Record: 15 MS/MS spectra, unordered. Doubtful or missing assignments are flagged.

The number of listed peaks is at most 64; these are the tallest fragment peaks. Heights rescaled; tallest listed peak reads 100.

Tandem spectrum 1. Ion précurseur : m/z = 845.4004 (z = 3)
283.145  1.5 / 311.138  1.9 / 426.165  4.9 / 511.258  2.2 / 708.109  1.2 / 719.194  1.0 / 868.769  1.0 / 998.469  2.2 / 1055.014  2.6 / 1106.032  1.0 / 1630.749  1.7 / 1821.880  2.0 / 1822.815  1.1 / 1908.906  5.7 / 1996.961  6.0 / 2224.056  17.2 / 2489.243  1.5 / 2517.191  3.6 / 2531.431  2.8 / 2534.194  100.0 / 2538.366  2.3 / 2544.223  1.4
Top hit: FYDLSSK(hib)YYQTIGNHASYYK 0.30
Ions assigned: {"1821.880": "y14", "1908.906": "y15", "998.469": "y16²⁺", "1055.014": "y17²⁺", "2224.056": "y18", "311.138": "b2", "426.165": "b3", "283.145": "a2", "2534.194": "prec"}

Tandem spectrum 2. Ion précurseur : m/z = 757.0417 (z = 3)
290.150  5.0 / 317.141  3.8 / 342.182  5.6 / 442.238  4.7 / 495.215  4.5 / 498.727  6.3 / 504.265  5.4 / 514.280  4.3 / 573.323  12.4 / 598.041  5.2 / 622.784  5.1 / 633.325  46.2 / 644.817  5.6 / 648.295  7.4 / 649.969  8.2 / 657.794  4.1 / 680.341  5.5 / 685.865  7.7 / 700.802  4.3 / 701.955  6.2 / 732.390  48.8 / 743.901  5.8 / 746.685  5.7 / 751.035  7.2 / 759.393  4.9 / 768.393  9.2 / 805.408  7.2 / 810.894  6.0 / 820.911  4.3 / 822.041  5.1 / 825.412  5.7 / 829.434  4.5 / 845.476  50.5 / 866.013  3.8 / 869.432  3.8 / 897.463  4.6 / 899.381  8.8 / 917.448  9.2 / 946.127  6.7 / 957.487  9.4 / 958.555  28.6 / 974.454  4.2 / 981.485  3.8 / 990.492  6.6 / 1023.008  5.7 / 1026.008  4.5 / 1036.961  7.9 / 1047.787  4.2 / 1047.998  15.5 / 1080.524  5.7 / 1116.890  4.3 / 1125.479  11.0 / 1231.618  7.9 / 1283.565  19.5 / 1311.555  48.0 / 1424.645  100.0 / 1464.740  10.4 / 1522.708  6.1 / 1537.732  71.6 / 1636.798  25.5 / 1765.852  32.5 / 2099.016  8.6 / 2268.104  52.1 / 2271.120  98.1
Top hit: RDPTANEDPEWILVEK(hib)DR 0.90
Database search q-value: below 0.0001 | Residues the ladder does not order: R1-D8
Ions assigned: {"290.150": "y2", "633.325": "y4", "732.390": "y5", "845.476": "y6", "958.555": "y7", "685.865": "y10²⁺", "899.381": "b8", "498.727": "b9²⁺", "1125.479": "b10", "1311.555": "b11", "1424.645": "b12", "1537.732": "b13", "1636.798": "b14", "1765.852": "b15", "990.492": "b16²⁺", "1047.998": "b17²⁺", "981.485": "b16-H2O²⁺", "1283.565": "a11", "751.035": "prec-H2O³⁺"}

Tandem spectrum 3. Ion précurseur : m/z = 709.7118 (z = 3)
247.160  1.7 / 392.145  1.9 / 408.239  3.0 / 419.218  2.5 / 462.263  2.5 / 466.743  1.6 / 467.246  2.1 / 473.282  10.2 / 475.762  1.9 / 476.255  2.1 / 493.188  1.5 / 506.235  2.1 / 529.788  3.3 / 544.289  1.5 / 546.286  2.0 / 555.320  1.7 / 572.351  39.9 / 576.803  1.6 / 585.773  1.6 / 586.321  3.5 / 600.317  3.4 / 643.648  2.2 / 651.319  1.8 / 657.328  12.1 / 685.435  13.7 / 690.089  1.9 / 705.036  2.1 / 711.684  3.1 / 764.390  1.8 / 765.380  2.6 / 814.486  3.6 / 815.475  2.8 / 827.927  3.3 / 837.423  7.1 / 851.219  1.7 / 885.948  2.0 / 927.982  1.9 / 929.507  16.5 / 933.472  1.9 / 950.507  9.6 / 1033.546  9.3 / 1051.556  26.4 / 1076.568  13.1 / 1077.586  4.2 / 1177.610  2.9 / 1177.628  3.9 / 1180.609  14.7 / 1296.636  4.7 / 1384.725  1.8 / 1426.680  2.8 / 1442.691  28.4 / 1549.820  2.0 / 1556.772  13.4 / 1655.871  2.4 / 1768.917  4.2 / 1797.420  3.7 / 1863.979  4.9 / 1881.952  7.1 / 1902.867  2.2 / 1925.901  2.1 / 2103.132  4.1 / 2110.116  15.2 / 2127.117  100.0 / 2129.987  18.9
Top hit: NIK(hib)HSGNITFDEIVNIAR 0.85
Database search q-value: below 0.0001 | Residues the ladder does not order: N1-N7, A17-R18
Ions assigned: {"473.282": "y4", "572.351": "y5", "685.435": "y6", "814.486": "y7", "929.507": "y8", "1076.568": "y9", "1177.628": "y10", "837.423": "b7", "419.218": "b7²⁺", "950.507": "b8", "475.762": "b8²⁺", "1051.556": "b9", "657.328": "b11²⁺", "1442.691": "b12", "827.927": "b14²⁺", "1768.917": "b15", "1881.952": "b16", "555.320": "y5-NH3", "529.788": "y9-H2O²⁺", "933.472": "b8-NH3", "466.743": "b8-H2O²⁺", "467.246": "b8-NH3²⁺", "1033.546": "b9-H2O", "1180.609": "b10-H2O", "1296.636": "b11-NH3", "1863.979": "b16-H2O", "2127.117": "prec", "392.145": "int FDE"}

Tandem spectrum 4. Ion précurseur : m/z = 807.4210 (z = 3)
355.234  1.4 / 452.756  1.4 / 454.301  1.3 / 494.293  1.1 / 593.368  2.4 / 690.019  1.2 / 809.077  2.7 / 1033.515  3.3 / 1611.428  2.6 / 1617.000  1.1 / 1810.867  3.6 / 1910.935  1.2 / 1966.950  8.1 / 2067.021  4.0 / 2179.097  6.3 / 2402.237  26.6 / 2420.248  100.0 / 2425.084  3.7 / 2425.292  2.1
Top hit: QLIVGVNK(gg)M(ox)DSTEPPYSQKR 0.20; QLIVGVNKM(ox)DSTEPPYSQK(gg)R 0.15
Ions assigned, assuming the first: {"1810.867": "y14", "1966.950": "y16", "1033.515": "y17²⁺", "2179.097": "y18", "355.234": "b3", "454.301": "b4", "494.293": "b5-NH3", "593.368": "b6-NH3", "2420.248": "prec"}

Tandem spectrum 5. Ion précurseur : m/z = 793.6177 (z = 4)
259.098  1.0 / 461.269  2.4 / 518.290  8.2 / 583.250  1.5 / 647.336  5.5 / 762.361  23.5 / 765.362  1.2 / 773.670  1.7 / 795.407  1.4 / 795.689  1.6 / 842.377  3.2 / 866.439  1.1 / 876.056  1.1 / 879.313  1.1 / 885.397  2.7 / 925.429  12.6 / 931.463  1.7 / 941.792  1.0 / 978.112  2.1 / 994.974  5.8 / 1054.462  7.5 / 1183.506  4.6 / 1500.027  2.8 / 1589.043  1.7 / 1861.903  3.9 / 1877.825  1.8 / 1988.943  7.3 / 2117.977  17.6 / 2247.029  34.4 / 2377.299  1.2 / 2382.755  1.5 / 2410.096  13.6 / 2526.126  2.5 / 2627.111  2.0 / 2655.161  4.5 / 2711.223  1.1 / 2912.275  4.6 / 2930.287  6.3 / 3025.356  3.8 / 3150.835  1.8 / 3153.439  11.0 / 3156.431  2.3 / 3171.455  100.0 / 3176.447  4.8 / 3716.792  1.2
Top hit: LQPHPGLEK(hib)KEEEEEEEEYDEGSNLK 0.20; LQPHPGLEKK(hib)EEEEEEEEYDEGSNLK 0.15
Ions assigned, assuming the first: {"461.269": "y4", "518.290": "y5", "647.336": "y6", "762.361": "y7", "925.429": "y8", "1054.462": "y9", "1183.506": "y10", "2930.287": "y24", "1988.943": "b16", "994.974": "b16²⁺", "2117.977": "b17", "2247.029": "b18", "2410.096": "b19", "842.377": "b20³⁺", "885.397": "b21³⁺", "2711.223": "b22", "2912.275": "b24", "3025.356": "b25", "583.250": "y10-H2O²⁺", "3171.455": "prec"}

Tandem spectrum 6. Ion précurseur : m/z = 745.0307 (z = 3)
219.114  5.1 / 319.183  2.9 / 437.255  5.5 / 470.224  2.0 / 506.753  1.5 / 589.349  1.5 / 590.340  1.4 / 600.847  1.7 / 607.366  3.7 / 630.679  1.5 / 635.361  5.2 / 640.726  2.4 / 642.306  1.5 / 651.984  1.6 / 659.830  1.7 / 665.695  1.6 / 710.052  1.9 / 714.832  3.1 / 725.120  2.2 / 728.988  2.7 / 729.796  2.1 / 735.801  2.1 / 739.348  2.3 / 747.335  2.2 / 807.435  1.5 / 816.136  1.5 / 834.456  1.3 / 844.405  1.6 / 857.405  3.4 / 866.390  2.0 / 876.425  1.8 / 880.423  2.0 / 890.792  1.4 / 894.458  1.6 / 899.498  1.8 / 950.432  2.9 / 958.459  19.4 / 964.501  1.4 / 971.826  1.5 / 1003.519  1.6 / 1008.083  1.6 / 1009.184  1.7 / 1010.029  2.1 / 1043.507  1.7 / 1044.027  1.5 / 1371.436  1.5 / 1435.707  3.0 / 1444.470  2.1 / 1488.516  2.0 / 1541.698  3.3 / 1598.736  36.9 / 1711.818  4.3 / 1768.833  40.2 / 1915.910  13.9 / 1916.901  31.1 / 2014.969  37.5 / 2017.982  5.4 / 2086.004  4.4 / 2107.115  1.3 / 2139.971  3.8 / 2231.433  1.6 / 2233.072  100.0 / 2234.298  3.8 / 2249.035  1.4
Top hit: FAVFGLGNK(hib)TYEHFNAM(ox)GK 0.35
Ions assigned: {"1541.698": "y12", "1598.736": "y13", "1711.818": "y14", "1768.833": "y15", "1915.910": "y16", "958.459": "y16²⁺", "2014.969": "y17", "2086.004": "y18", "1043.507": "y18²⁺", "219.114": "b2", "635.361": "b6", "1003.519": "b9-NH3", "607.366": "a6", "739.348": "prec-NH3³⁺", "2233.072": "prec", "1916.901": "y16 iso1"}

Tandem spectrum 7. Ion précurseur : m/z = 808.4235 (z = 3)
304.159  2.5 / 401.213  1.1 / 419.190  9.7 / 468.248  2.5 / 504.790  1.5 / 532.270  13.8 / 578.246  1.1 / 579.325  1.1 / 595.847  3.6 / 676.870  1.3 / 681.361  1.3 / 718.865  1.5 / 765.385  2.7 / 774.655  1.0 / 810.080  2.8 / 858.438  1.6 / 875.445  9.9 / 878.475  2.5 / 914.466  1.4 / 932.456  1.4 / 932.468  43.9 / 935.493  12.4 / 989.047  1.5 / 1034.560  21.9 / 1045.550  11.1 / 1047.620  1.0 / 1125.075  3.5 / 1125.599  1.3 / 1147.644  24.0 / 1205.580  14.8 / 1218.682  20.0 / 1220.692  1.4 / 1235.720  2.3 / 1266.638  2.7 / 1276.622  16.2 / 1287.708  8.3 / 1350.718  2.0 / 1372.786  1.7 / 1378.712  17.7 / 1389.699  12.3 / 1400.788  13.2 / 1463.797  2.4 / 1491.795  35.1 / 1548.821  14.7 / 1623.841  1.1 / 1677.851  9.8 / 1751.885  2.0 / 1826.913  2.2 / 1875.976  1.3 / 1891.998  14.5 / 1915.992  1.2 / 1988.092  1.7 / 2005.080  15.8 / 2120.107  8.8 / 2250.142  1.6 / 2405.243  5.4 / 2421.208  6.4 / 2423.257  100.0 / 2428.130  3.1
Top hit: VSHALAEGLGVIAC(cam)IGEK(hib)LDER 0.90
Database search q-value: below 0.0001 | Residues the ladder does not order: V1-L5, E7-G8
Ions assigned: {"304.159": "y2", "419.190": "y3", "532.270": "y4", "875.445": "y6", "932.468": "y7", "1045.550": "y8", "1205.580": "y9", "1276.622": "y10", "1389.699": "y11", "1915.992": "y17", "579.325": "b6", "765.385": "b8", "878.475": "b9", "935.493": "b10", "468.248": "b10²⁺", "1034.560": "b11", "1147.644": "b12", "1218.682": "b13", "1378.712": "b14", "1491.795": "b15", "1548.821": "b16", "1677.851": "b17", "1891.998": "b18", "2005.080": "b19", "2120.107": "b20", "1125.075": "b21²⁺", "914.466": "y7-H2O", "1826.913": "y16-H2O", "1350.718": "a14", "1463.797": "a15", "2423.257": "prec"}

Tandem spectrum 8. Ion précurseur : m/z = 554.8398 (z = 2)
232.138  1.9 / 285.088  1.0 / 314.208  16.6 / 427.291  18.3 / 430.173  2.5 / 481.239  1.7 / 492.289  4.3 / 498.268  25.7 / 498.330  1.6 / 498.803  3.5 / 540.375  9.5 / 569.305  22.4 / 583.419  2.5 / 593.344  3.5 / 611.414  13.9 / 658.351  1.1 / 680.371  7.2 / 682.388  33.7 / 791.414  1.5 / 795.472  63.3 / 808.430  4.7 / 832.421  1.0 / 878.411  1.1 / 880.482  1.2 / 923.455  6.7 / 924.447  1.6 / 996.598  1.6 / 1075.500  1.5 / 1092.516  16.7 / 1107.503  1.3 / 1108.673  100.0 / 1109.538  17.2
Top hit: IK(lac)IIAPPER 0.75
Ions assigned: {"498.268": "y4", "569.305": "y5", "682.388": "y6", "795.472": "y7", "314.208": "b2", "427.291": "b3", "540.375": "b4", "611.414": "b5", "481.239": "y4-NH3", "583.419": "a5", "1108.673": "prec", "498.330": "int K(lac)IIA"}

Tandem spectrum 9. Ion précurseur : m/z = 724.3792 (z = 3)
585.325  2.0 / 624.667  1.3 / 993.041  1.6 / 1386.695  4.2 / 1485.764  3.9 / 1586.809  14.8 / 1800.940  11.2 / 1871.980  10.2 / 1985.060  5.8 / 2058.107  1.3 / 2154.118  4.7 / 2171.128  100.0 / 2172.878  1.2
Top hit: DALAK(hib)TVYSHLFDHVVNR 0.40
Ions assigned: {"1386.695": "y11", "1485.764": "y12", "1586.809": "y13", "1800.940": "y14", "1871.980": "y15", "624.667": "y15³⁺", "1985.060": "y16", "993.041": "y16²⁺", "585.325": "b5", "2171.128": "prec"}

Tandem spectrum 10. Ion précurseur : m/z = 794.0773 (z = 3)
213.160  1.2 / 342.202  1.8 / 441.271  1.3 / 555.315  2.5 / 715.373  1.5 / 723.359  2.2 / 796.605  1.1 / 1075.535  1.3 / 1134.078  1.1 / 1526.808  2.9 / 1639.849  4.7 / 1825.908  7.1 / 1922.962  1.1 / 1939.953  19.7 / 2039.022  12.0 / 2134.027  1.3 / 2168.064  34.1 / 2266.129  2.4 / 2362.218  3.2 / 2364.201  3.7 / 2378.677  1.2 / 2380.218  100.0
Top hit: LVEVNGENVEK(hib)ETHQQVVSR 0.35
Ions assigned: {"1639.849": "y13", "1825.908": "y15", "1939.953": "y16", "2039.022": "y17", "2168.064": "y18", "723.359": "y18³⁺", "1134.078": "y19²⁺", "213.160": "b2", "342.202": "b3", "441.271": "b4", "555.315": "b5", "1075.535": "y18-H2O²⁺", "2380.218": "prec"}

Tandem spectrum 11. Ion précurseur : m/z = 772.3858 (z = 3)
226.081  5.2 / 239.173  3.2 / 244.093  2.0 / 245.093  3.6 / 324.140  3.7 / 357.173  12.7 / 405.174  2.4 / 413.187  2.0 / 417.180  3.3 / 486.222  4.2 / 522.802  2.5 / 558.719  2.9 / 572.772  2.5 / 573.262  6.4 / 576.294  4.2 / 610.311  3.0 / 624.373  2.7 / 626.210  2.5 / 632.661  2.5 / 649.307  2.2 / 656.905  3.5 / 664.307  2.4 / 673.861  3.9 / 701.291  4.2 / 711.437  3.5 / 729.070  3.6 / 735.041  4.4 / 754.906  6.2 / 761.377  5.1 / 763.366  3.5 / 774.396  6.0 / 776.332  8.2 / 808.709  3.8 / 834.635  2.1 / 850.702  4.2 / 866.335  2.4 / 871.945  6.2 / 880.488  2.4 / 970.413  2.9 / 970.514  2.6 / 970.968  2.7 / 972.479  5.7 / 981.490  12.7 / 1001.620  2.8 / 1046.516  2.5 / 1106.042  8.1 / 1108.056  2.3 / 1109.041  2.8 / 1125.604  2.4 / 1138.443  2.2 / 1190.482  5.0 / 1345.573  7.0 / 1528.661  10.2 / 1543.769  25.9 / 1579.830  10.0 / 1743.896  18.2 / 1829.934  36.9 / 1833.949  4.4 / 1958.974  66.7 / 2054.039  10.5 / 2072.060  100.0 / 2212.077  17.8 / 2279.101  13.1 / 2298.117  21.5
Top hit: NELESYAYSLK(hib)NQIGDKEK 0.35
Ions assigned: {"576.294": "y5", "754.906": "y12²⁺", "1579.830": "y13", "871.945": "y14²⁺", "1829.934": "y15", "1958.974": "y16", "2072.060": "y17", "244.093": "b2", "357.173": "b3", "486.222": "b4", "573.262": "b5", "970.413": "b8", "970.968": "y16-H2O²⁺", "2054.039": "y17-H2O", "226.081": "b2-H2O"}

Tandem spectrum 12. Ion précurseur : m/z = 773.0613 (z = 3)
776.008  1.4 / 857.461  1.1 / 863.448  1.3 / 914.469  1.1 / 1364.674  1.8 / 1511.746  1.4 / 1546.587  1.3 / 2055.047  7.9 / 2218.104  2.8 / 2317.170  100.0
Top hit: VYDLTK(hib)FLEEHPGGEEVLR 0.40
Ions assigned: {"1364.674": "y12", "1511.746": "y13", "863.448": "y14²⁺", "2055.047": "y17", "2218.104": "y18", "2317.170": "prec"}

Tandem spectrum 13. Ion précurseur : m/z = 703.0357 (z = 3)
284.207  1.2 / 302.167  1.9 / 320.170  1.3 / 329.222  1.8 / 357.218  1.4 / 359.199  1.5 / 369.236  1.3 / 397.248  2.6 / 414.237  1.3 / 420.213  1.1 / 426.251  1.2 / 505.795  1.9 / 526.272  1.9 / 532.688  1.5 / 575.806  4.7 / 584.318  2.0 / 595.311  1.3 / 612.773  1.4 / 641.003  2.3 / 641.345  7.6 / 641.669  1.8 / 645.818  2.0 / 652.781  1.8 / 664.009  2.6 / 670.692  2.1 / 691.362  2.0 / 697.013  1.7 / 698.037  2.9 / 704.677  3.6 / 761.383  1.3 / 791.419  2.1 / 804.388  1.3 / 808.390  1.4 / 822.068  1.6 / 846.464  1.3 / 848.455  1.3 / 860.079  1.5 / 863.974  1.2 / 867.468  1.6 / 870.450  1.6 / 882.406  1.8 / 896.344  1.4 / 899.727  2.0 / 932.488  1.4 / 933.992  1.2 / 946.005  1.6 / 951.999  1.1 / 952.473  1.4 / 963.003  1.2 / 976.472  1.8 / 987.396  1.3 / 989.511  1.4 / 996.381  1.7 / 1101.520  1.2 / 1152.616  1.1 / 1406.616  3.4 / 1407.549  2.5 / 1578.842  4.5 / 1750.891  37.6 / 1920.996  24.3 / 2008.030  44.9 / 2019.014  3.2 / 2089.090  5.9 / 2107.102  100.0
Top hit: VSGLGDK(hib)VDVGKDQEFTVK 0.35; VSGLGDKVDVGKDQEFTVK(hib) 0.05
Ions assigned, assuming the first: {"526.272": "y9²⁺", "575.806": "y10²⁺", "1578.842": "y13", "1750.891": "y15", "932.488": "y16²⁺", "1920.996": "y17", "641.003": "y17³⁺", "2008.030": "y18", "357.218": "b4", "414.237": "b5", "329.222": "y3-H2O", "951.999": "y17-H2O²⁺", "2107.102": "prec"}

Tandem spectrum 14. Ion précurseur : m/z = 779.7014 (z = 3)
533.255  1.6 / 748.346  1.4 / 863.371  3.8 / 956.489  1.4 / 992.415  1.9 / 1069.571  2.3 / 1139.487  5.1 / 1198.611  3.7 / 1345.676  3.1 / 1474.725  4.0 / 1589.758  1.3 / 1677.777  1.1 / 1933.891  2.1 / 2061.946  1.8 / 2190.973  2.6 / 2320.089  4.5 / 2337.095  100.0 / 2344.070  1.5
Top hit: KHAEEK(hib)FIEFEDSQEQEK 0.75; K(hib)HAEEKFIEFEDSQEQEK 0.10
Ions assigned, assuming the first: {"533.255": "y4", "748.346": "y6", "863.371": "y7", "992.415": "y8", "1139.487": "y9", "956.489": "b7", "1069.571": "b8", "1198.611": "b9", "1345.676": "b10", "1474.725": "b11", "1589.758": "b12", "1933.891": "b15", "2061.946": "b16", "2190.973": "b17", "2337.095": "prec"}

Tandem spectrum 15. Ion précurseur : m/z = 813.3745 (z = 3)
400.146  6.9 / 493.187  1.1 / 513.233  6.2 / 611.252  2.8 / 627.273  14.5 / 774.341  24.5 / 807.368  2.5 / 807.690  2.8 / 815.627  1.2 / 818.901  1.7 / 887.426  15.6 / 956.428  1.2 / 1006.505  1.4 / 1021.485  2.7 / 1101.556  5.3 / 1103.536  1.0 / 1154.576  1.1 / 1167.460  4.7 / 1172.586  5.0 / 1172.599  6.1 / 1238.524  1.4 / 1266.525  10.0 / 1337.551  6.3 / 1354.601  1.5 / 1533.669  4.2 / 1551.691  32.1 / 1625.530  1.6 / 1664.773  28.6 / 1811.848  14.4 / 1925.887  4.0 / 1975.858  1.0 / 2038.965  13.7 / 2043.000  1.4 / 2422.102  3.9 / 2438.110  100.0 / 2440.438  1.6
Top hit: DGEQHEDLNEVAK(hib)LFNIHED 0.40
Ions assigned: {"400.146": "y3", "513.233": "y4", "627.273": "y5", "774.341": "y6", "887.426": "y7", "1101.556": "y8", "1172.599": "y9", "1167.460": "b10", "1266.525": "b11", "1337.551": "b12", "1551.691": "b13", "1664.773": "b14", "1811.848": "b15", "1925.887": "b16", "2038.965": "b17", "1154.576": "y9-H2O", "1533.669": "b13-H2O", "1238.524": "a11", "807.368": "prec-H2O³⁺", "2438.110": "prec"}

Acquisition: Origin (species): Mus musculus. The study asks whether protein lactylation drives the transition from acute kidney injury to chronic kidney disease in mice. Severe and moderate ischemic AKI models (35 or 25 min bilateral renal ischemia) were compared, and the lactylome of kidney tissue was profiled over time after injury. The protease here was trypsin. Run on timsTOF Pro. These are deconvoluted peaks, so an ion of higher charge, the precursor included, can appear at its 1+ m/z.